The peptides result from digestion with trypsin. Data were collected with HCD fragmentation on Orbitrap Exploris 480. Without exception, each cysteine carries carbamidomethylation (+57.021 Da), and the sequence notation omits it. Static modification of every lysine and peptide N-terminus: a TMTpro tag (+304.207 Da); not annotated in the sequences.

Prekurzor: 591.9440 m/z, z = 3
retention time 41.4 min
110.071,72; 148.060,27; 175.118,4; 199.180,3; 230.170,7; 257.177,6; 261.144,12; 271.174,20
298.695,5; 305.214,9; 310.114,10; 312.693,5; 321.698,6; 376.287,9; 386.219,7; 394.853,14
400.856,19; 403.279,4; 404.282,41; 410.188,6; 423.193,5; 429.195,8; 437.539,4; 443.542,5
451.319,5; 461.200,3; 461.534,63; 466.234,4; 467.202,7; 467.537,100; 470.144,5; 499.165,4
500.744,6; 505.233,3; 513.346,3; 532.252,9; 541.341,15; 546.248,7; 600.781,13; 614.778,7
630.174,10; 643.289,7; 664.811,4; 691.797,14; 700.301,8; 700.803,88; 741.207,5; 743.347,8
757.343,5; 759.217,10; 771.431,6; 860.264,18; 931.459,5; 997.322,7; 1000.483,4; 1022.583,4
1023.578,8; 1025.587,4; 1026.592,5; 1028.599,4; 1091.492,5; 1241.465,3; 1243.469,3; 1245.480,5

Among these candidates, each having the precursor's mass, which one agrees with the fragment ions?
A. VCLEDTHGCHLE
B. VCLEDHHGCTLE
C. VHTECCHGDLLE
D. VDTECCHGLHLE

(C)
Matched b and y ions stand at 4 for A, 4 for B, 16 for C and 4 for D.

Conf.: near certain
Peaks accounted for: 148.060 is y1; 261.144 is y2; 404.282 is b1; 541.341 is b2; 271.174 is b2^2; 321.698 is b3^2; 771.431 is b4; 386.219 is b4^2; 931.459 is b5; 466.234 is b5^2; 1091.492 is b6; 546.248 is b6^2; 614.778 is b7^2; 643.289 is b8^2; 700.803 is b9^2; 757.343 is b10^2; 312.693 is b3-H2O^2; 691.797 is b9-H2O^2; 376.287 is a1; 513.346 is a2; 310.114 is int. HGD; 470.144 is int. CHGD; 110.071 is Imm-H; 305.214 is cleaved tag